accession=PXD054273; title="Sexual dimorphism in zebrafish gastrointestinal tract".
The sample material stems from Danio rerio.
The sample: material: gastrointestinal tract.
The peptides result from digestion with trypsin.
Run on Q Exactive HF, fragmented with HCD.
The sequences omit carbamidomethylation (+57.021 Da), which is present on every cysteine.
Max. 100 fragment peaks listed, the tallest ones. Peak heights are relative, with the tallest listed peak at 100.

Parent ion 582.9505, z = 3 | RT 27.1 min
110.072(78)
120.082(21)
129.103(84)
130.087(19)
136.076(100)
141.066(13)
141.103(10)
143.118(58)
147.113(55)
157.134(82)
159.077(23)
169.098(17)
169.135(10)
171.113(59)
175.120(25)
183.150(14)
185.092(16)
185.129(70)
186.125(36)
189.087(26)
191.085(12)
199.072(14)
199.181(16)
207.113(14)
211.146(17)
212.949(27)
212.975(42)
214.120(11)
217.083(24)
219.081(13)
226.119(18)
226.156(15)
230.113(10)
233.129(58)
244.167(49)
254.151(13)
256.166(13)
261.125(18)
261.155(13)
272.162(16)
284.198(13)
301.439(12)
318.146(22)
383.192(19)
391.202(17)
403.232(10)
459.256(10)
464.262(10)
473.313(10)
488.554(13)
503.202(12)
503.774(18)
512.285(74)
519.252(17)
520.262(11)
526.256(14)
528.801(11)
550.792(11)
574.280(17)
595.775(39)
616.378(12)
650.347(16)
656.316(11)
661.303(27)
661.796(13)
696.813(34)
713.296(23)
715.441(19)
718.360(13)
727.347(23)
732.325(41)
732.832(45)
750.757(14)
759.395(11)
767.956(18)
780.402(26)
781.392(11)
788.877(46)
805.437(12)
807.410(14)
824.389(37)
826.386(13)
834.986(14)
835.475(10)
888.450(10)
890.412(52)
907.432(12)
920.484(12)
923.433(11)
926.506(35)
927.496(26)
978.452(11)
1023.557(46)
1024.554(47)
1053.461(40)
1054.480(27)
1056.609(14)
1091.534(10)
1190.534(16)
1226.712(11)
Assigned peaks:
175.120 → y1 +R
519.252 → y4 +NTE
656.316 → y5 +H
727.347 → y6 +A
890.412 → y7 +Y
1053.461 → y8 +Y
1190.534 → y9 +H
595.775 → y9++
661.303 → y10++ +M
696.813 → y11++ +A
732.325 → y12++ +A
488.554 → y12+++
788.877 → y13++ +L
824.389 → y14++ +A
171.113 → b2 +VA
284.198 → b3 +L
1091.534 → b10
143.118 → a2
256.166 → internal ALA
110.072 → immonium H
136.076 → immonium Y
732.832 → y12++ iso1
Potential peptides:
1) VALAAMHYYAHNTER: 99%
PTMs: none; Precursor mass error: -0.6 ppm; Share of listed intensity explained: 32%; Cleavages seen: 12 of 14; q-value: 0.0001; Protein match: Interferon-induced protein with tetratricopeptide repeats 15 (ifit15, A0A8M1P5X8); Neutral mass: 1745.830 Da; Stretches of unproven order: N12-E14